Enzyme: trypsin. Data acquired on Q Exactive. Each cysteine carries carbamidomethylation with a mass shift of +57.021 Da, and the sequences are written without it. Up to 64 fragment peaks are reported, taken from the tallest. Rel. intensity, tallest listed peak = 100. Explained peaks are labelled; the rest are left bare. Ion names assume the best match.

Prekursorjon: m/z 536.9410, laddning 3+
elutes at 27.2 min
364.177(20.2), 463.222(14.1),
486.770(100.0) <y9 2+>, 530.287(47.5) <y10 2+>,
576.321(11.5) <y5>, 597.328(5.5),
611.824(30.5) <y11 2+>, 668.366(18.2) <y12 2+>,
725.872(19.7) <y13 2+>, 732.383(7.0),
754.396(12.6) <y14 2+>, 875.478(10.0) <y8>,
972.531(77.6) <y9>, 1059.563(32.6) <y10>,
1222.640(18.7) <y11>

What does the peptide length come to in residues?
Residues: 15.

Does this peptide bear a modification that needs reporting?
No, none to report.

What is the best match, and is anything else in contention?
#1 TGDIYSPGNKLVGCK: very high, 99%

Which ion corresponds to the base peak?
At m/z 486.770 the ion is y9 2+, which denotes the last 9 residues (PGNKLVGCK), charge 2+.

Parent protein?
3-isopropylmalate dehydrogenase 1, chloroplastic (IMDH1, Q9FMT1), residues 377 to 391 (other genes whose proteins hold it: 5).